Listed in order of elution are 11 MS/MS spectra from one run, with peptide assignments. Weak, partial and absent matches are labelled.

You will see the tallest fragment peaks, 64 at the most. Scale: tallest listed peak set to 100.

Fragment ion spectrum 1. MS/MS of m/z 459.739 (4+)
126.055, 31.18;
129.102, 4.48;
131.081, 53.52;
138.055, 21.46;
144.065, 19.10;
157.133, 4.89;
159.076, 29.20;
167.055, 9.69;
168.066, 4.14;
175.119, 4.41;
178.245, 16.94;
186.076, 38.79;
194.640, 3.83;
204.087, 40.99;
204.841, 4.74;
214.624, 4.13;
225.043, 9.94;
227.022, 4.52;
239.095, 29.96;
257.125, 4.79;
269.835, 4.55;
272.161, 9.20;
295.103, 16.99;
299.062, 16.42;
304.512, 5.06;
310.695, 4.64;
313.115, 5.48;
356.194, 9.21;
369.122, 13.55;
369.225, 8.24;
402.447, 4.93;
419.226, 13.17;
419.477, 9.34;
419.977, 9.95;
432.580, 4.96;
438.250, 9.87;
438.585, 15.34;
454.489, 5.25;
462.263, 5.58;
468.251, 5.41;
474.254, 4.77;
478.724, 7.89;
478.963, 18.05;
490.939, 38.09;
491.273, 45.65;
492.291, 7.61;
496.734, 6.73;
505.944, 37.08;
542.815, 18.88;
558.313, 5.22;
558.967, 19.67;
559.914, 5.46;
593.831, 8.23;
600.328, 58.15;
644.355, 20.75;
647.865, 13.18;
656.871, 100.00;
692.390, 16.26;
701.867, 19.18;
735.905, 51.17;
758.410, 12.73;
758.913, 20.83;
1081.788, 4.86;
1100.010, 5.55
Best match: SALDTAARSTKPPR + O-linked sugar of composition HexNAc1Hex1 (+365.132 Da) (site open) [fairly high]
Assignments: y1 (175.12), y3 (369.23), y9++ (492.29), y10++ (542.82), y12++ (656.87), y12+++ (438.25), y13++ (692.39), b2 (159.08), b3 (272.16), b12++ (600.33), y12-H2O++ (647.87), a2 (131.08), ox HexNAc fragment (138.06), ox HexNAc fragment (144.07), ox HexNAc-2H2O (168.07), ox HexNAc-H2O (186.08), ox HexNAc (204.09), Y1++++ (419.23), Y0+++ (490.94), Y0++ (735.91), Y1++++ isotope (419.48), y12+++ isotope (438.59), Y0+++ isotope (491.27)

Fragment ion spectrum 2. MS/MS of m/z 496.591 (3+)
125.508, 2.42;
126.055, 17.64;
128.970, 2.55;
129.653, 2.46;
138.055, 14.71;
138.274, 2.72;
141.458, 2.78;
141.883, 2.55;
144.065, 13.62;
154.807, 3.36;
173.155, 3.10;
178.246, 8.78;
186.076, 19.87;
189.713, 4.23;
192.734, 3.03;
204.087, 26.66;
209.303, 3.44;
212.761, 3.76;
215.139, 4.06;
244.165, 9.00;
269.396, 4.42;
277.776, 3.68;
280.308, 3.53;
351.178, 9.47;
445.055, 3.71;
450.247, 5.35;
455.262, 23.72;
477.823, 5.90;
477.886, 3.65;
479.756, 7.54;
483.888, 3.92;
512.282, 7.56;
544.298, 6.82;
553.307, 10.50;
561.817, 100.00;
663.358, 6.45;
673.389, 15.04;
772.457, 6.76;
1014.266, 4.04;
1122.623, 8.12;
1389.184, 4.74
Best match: VNHVTLSQPK and O-linked sugar of composition HexNAc1Hex1 (+365.132 Da), position not fixed by the fragments [fairly high]
Assignments: y2 (244.17), y6 (673.39), y7 (772.46), y8++ (455.26), y9++ (512.28), b3 (351.18), b4 (450.25), b9-H2O++ (479.76), ox HexNAc fragment (138.06), ox HexNAc fragment (144.07), ox HexNAc-H2O (186.08), ox HexNAc (204.09), Y0++ (561.82), Y1++ (663.36), Y0 (1122.62), TL internal (215.14)

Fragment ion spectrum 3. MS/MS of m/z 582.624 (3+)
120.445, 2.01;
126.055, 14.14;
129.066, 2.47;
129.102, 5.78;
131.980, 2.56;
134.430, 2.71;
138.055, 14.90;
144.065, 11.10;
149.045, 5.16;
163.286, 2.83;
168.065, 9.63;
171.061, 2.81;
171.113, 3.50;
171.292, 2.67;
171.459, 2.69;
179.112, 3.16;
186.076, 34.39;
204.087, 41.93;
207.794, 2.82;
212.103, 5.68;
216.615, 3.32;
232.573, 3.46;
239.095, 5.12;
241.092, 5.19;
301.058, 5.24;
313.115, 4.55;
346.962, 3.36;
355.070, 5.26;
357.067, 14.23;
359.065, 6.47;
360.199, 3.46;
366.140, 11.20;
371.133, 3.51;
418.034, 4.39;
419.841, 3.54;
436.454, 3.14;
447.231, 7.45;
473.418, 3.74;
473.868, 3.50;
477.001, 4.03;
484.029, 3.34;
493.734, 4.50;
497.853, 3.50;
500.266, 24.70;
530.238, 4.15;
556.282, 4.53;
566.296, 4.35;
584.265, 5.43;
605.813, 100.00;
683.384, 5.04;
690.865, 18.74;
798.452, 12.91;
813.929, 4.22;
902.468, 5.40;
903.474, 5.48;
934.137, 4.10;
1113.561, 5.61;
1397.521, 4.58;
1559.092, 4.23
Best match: GLPGGPPSTVASGAGR plus O-linked sugar of composition HexNAc1Hex1 (+365.132 Da), site not determined [fairly high]
Assignments: y4 (360.20), y5 (447.23), y10 (902.47), y11++ (500.27), y13 (1113.56), y14++ (605.81), b2 (171.11), ox HexNAc fragment (138.06), ox HexNAc fragment (144.07), ox HexNAc-2H2O (168.07), ox HexNAc-H2O (186.08), ox HexNAc (204.09), ox HexHexNAc (366.14), Y0++ (690.87), GA internal (129.07), PGG internal (212.10), y10 isotope (903.47)

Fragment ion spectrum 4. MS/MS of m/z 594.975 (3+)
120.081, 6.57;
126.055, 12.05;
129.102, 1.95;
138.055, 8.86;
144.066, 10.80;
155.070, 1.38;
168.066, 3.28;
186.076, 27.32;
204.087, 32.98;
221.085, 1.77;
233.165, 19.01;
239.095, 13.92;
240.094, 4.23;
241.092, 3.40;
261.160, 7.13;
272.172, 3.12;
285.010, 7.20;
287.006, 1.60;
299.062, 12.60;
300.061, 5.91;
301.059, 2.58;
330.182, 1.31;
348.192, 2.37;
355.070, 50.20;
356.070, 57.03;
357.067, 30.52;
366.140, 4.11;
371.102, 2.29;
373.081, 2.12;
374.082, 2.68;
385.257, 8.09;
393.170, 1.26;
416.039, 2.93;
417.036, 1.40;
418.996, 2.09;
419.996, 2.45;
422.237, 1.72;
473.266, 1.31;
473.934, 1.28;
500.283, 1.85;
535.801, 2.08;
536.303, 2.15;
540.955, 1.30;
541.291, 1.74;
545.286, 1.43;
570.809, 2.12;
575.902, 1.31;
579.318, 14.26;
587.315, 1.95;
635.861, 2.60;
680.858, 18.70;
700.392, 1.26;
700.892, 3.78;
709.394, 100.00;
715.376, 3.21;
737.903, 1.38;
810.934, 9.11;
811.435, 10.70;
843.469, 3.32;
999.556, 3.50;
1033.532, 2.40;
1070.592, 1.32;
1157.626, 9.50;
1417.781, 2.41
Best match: FLSAGVKQSDLPR with O-linked sugar of composition HexNAc1Hex1 (+365.132 Da) (unlocalised) [fairly high]
Assignments: y2 (272.17), y3 (385.26), y4 (500.28), y5 (587.32), y6 (715.38), y7 (843.47), y7++ (422.24), y9 (999.56), y10 (1070.59), y10++ (535.80), y11 (1157.63), y11++ (579.32), y12++ (635.86), b2 (261.16), b3 (348.19), b10 (1033.53), y11-NH3++ (570.81), b3-H2O (330.18), a2 (233.17), ox HexNAc fragment (138.06), ox HexNAc fragment (144.07), ox HexNAc-2H2O (168.07), ox HexNAc-H2O (186.08), ox HexNAc (204.09), ox HexHexNAc (366.14), Y0+++ (473.27), Y1+++ (540.96), Y0++ (709.39), Y1++ (810.93), Y0 (1417.78), F immonium (120.08), y10++ isotope (536.30), Y1+++ isotope (541.29), Y1++ isotope (811.44)

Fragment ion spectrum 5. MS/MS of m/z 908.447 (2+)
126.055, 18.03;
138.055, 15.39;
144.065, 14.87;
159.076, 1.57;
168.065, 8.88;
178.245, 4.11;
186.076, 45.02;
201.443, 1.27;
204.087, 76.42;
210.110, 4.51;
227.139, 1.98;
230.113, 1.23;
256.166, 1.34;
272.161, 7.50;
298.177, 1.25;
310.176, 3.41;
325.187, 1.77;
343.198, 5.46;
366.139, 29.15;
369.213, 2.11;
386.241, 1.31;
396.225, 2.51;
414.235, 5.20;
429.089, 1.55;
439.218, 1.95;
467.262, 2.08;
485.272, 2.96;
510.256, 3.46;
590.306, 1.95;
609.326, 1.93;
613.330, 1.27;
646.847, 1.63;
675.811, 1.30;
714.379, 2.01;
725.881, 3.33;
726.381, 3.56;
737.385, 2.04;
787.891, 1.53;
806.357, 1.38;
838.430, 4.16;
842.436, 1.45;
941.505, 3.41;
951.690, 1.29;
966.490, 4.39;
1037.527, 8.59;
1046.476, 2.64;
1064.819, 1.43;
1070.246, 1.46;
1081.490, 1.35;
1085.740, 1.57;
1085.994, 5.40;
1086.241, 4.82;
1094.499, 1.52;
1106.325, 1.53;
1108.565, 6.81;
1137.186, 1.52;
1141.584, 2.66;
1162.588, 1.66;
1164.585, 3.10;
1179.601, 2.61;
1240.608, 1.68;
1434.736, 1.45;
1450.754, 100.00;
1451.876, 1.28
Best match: SALAAAQTQVAEYK with O-linked sugar of composition HexNAc1Hex1 (+365.132 Da) (unlocalised) [fairly high]
Assignments: y2 (310.18), y3 (439.22), y4 (510.26), y5 (609.33), y6 (737.39), y7 (838.43), y8 (966.49), y9 (1037.53), y10 (1108.57), y11 (1179.60), y11++ (590.31), y12++ (646.85), b2 (159.08), b3 (272.16), b4 (343.20), b5 (414.24), b6 (485.27), b7 (613.33), b8 (714.38), b9 (842.44), b10 (941.51), b12 (1141.58), b4-H2O (325.19), b5-H2O (396.23), b6-H2O (467.26), a5 (386.24), ox HexNAc fragment (138.06), ox HexNAc fragment (144.07), ox HexNAc-2H2O (168.07), ox HexNAc-H2O (186.08), ox HexNAc (204.09), ox HexHexNAc (366.14), Y0++ (725.88), Y0 (1450.75), QT internal (230.11), ALA internal (256.17), Y0++ isotope (726.38)

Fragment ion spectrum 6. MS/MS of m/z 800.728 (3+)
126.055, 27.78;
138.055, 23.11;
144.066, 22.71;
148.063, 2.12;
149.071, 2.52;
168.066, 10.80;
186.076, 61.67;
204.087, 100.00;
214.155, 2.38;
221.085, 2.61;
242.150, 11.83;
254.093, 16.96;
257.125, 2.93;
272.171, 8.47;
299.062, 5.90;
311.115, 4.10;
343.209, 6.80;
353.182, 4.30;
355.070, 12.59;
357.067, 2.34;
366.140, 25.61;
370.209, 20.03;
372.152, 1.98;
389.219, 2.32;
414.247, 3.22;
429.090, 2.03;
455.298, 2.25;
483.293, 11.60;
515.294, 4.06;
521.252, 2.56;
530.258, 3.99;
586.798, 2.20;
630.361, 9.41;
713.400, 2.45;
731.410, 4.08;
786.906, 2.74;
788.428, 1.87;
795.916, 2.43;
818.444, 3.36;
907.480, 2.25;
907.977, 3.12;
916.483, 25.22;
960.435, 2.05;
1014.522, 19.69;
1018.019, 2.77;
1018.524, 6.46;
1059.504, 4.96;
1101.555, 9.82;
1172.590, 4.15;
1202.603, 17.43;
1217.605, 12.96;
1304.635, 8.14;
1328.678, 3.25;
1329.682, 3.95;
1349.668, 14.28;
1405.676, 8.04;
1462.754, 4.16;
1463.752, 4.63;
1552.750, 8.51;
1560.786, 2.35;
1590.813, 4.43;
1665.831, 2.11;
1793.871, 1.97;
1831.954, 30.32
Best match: IQQLFTSPESSVTAAPR + O-linked sugar of composition HexNAc2Hex1 (+568.212 Da) (site open) [fairly high]
Assignments: y2 (272.17), y3 (343.21), y4 (414.25), y5 (515.29), y8 (788.43), y10 (1014.52), y11 (1101.56), y12 (1202.60), y13 (1349.67), y14 (1462.75), y15 (1590.81), y15++ (795.92), b2 (242.15), b3 (370.21), b4 (483.29), b5 (630.36), b6 (731.41), b7 (818.44), b15 (1560.79), y15-H2O++ (786.91), b3-NH3 (353.18), b6-H2O (713.40), a2 (214.16), a4 (455.30), ox HexNAc fragment (138.06), ox HexNAc fragment (144.07), ox HexNAc-2H2O (168.07), ox HexNAc-H2O (186.08), ox HexNAc (204.09), ox HexHexNAc (366.14), Y0++ (916.48), Y1++ (1018.02), Y0 (1831.95), QQ internal (257.13), QLF internal (389.22), Y1++ isotope (1018.52), y14 isotope (1463.75)

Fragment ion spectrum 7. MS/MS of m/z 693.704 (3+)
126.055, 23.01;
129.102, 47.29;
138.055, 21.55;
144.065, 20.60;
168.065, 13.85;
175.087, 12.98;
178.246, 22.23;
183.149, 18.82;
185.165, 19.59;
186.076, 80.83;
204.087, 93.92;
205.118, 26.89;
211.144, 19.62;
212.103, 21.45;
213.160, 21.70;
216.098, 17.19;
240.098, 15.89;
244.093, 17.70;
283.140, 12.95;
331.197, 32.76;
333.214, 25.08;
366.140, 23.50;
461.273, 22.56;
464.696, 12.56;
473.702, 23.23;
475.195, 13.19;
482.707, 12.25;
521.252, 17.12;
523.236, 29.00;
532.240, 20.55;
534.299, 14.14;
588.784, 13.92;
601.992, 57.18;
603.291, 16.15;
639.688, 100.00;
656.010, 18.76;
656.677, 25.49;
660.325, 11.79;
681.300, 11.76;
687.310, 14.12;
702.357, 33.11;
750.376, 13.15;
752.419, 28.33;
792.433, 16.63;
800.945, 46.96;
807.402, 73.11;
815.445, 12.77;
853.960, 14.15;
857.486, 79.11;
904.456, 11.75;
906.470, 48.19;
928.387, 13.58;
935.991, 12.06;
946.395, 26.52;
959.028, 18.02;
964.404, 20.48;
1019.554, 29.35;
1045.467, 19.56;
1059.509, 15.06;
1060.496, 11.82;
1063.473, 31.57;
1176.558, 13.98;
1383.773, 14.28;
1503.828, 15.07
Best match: unassigned

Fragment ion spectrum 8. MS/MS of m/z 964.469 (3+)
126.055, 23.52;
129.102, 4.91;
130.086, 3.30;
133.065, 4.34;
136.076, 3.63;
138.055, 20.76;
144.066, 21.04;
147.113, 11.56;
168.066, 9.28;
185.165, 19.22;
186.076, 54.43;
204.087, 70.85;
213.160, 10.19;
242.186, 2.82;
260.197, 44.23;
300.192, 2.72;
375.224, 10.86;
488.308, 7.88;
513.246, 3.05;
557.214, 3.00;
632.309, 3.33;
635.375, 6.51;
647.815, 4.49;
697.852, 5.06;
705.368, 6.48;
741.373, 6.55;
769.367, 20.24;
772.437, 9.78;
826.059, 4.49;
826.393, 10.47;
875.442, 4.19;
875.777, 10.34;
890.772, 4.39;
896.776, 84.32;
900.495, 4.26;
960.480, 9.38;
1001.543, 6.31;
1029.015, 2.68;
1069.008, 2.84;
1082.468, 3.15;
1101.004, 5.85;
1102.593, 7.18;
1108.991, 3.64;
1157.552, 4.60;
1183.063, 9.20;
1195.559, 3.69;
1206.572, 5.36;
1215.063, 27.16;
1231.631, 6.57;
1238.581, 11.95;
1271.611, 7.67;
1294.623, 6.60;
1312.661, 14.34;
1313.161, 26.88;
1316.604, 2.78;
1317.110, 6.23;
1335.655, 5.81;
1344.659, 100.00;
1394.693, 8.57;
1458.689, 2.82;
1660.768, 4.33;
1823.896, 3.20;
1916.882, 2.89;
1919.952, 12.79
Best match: LVSGM(+15.99)QHPGSAGGVYETTQHFIDIK and O-linked sugar of composition HexNAc1 (+203.079 Da), position not fixed by the fragments [fairly high]
Assignments: y1 (147.11), y2 (260.20), y3 (375.22), y4 (488.31), y5 (635.38), y6 (772.44), y7 (900.50), y8 (1001.54), y9 (1102.59), y10 (1231.63), y11 (1394.69), y11++ (697.85), y18 (1919.95), y18++ (960.48), y19++ (1029.02), y23++ (1238.58), y23+++ (826.06), b2 (213.16), b3 (300.19), b6 (632.31), b7 (769.37), b13 (1195.56), b14 (1294.62), b14++ (647.82), b19 (1916.88), b21++ (1101.00), b22++ (1157.55), b23++ (1215.06), b24++ (1271.61), y1-H2O (129.10), y1-NH3 (130.09), y2-H2O (242.19), b7-CH4SO (705.37), a2 (185.17), a7 (741.37), ox HexNAc fragment (138.06), ox HexNAc fragment (144.07), ox HexNAc-2H2O (168.07), ox HexNAc-H2O (186.08), ox HexNAc (204.09), Y0+++ (896.78), Y0++ (1344.66), HFID internal (513.25), Y immonium (136.08), y23+++ isotope (826.39)

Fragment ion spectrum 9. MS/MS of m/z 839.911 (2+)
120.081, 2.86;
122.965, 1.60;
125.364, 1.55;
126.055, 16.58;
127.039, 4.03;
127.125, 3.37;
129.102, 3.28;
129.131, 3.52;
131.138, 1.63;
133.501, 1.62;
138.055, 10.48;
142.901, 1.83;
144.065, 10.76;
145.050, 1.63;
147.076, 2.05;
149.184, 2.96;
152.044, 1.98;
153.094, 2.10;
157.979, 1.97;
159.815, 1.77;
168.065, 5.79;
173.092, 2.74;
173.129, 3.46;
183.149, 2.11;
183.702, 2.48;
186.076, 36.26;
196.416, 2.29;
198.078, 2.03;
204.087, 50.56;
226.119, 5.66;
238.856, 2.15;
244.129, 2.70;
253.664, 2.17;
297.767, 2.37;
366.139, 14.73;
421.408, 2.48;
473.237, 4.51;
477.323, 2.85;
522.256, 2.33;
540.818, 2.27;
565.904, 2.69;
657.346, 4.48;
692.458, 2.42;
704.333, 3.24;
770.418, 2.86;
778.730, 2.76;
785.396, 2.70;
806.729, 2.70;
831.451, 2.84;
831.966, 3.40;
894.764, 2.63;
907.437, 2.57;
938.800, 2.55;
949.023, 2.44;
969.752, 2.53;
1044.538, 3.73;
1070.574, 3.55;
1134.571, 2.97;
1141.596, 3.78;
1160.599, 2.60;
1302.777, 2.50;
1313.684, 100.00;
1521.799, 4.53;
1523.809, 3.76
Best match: none found

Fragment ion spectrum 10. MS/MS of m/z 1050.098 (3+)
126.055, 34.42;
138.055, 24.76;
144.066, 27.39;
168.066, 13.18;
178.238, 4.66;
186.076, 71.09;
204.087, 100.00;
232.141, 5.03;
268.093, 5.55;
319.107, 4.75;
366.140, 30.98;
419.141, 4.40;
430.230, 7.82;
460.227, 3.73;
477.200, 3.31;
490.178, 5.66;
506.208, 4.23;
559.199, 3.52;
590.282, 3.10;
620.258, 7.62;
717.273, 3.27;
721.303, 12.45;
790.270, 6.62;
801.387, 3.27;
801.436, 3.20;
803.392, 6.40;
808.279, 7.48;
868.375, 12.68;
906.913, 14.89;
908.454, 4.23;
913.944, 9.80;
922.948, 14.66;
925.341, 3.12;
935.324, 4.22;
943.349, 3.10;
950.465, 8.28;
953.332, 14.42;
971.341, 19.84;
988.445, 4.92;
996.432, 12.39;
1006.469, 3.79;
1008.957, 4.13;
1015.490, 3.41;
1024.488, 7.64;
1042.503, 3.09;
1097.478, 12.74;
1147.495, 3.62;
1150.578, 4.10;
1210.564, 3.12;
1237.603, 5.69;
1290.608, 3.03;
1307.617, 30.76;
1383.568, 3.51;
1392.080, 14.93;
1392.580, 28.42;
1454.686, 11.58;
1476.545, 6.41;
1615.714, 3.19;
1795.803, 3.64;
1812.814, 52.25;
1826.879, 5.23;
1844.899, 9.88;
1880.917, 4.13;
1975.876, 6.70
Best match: SDESASC(+57.02)AYPTC(+57.02)FPLTQFTC(+57.02)NNGR, carrying O-linked sugar of composition HexNAc1Hex1 (+365.132 Da) at an undetermined site [fairly high]
Assignments: y2 (232.14), y4 (460.23), y5 (620.26), y6 (721.30), y7 (868.38), y8 (996.43), y9 (1097.48), y10 (1210.56), y11 (1307.62), y12 (1454.69), y15 (1812.81), y15++ (906.91), y16 (1975.88), y16++ (988.45), y19++ (1147.50), b4 (419.14), b5 (490.18), b8 (808.28), b9 (971.34), b13 (1476.55), y15-NH3 (1795.80), b6-H2O (559.20), b8-H2O (790.27), b9-H2O (953.33), a9 (943.35), ox HexNAc fragment (138.06), ox HexNAc fragment (144.07), ox HexNAc-2H2O (168.07), ox HexNAc-H2O (186.08), ox HexNAc (204.09), ox HexHexNAc (366.14), Y0++ (1392.08), ASC(+57.02) internal (319.11), PTC(+57.02)F internal (506.21), Y0++ isotope (1392.58)

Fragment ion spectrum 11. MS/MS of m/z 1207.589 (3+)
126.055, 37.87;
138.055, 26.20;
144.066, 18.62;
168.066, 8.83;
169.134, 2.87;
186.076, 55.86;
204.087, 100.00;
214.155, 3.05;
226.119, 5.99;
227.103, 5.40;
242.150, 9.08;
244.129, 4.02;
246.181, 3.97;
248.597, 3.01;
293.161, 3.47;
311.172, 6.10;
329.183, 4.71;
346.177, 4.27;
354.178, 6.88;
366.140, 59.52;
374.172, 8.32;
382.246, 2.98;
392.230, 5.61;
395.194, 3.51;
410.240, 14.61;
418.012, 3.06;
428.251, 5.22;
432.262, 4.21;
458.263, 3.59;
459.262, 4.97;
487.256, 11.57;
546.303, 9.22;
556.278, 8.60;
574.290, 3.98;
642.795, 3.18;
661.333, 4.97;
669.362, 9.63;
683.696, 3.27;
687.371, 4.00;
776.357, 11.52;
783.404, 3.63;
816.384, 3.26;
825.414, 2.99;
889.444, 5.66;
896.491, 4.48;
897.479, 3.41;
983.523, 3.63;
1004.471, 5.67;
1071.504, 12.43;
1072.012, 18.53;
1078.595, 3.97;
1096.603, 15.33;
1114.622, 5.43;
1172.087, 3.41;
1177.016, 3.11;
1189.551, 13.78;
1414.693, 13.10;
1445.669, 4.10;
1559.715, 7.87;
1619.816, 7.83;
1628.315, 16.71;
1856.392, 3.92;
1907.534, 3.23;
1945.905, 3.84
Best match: QLSVPEFISLPVGTVENQQGQDIDDNWVK + O-linked sugar of composition HexNAc1Hex1 (+365.132 Da) (site open) [fairly high]
Assignments: y2 (246.18), y3 (432.26), y4 (546.30), y5 (661.33), y6 (776.36), y7 (889.44), y8 (1004.47), y10 (1189.55), y12 (1445.67), y13 (1559.72), y17 (1945.91), y19++ (1071.50), y25++ (1414.69), b2 (242.15), b3 (329.18), b4 (428.25), b10 (1114.62), b3-H2O (311.17), b4-H2O (410.24), b7-H2O (783.40), b8-H2O (896.49), b8-NH3 (897.48), b9-H2O (983.52), b10-H2O (1096.60), a2 (214.16), ox HexNAc fragment (138.06), ox HexNAc fragment (144.07), ox HexNAc-2H2O (168.07), ox HexNAc-H2O (186.08), ox HexNAc (204.09), ox HexHexNAc (366.14), Y0++ (1628.32), PE internal (227.10), PEF internal (374.17), PEFI internal (487.26), PEFIS internal (574.29), PEFISL internal (687.37), y19++ isotope (1072.01)

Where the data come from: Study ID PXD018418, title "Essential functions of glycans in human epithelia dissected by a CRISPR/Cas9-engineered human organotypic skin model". The sample was taken from Homo sapiens. Cleavage enzyme: trypsin. Data were collected on Orbitrap Fusion Lumos.